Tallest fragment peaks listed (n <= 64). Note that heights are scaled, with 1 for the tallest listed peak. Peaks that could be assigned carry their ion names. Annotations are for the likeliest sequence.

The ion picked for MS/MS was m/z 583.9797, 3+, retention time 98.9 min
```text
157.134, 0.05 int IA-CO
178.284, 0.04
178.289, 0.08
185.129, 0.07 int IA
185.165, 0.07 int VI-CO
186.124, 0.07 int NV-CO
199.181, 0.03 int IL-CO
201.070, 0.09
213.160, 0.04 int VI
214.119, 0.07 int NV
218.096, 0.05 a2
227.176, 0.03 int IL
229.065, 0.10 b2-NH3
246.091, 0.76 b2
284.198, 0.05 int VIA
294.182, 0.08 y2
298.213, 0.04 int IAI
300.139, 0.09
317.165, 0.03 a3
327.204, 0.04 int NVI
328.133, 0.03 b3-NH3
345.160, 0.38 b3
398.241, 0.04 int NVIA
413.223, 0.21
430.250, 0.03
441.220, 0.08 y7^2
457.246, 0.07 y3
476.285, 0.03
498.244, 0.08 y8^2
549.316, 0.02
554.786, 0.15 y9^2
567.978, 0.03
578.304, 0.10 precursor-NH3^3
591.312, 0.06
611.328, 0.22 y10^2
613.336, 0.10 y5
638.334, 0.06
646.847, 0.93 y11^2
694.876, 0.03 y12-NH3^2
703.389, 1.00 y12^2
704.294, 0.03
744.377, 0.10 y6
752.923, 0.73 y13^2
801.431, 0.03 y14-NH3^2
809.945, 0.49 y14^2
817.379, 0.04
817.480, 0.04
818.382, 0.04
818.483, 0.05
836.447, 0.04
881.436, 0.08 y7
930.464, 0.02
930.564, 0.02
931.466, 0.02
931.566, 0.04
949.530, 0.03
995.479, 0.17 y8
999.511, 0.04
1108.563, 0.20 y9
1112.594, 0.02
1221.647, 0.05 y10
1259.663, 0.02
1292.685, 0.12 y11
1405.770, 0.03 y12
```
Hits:
1. MNVIAILNHMGVYFK, very high, 99%
Mods: none
Monoisotopic mass: 1748.9106 Da
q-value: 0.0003
Species: Escherichia coli
Observed mass: 1748.917 Da
Order not shown by the fragments: G11-V12, F14-K15

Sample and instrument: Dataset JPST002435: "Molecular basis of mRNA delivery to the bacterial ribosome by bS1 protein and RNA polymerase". Biological source: Escherichia coli. Whole-cell cross-linking of E. coli, RpoB pull-down, digestion, peptide size-exclusion chromatography fractionation; LC-MS/MS on Orbitrap Fusion Lumos. Recorded for this sample: fraction: peptide SEC fraction 10. The proteins were cleaved with trypsin. The spectra come from Orbitrap Fusion Lumos, and fragmentation was by HCD.